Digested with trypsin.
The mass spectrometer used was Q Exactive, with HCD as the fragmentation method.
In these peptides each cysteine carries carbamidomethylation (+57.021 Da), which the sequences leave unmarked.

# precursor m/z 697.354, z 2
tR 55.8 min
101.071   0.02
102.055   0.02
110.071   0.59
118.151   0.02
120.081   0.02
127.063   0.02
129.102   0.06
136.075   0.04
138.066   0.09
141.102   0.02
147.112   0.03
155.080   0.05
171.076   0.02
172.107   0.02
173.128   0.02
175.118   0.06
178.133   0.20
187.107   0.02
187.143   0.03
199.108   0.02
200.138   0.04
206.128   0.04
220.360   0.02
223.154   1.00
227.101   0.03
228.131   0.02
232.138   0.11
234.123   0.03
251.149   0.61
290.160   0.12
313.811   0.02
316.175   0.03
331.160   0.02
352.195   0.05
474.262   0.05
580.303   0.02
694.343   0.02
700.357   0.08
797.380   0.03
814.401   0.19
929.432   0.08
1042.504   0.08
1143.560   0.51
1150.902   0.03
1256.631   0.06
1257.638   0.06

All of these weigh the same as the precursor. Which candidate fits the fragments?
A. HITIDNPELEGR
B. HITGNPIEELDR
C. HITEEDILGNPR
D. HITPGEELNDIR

Candidate A.

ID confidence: very high
Labelled peaks: immonium E = 102.06; immonium H = 110.07; y1 = 175.12; PE-CO internal = 199.11; a2 = 223.15; PE internal = 227.10; y2 = 232.14; b2 = 251.15; b3 = 352.20; y4 = 474.26; b5 = 580.30; b6 = 694.34; y6 = 700.36; y7-NH3 = 797.38; y7 = 814.40; y8 = 929.43; y9 = 1042.50; y10 = 1143.56; y11 = 1256.63; y11 isotope = 1257.64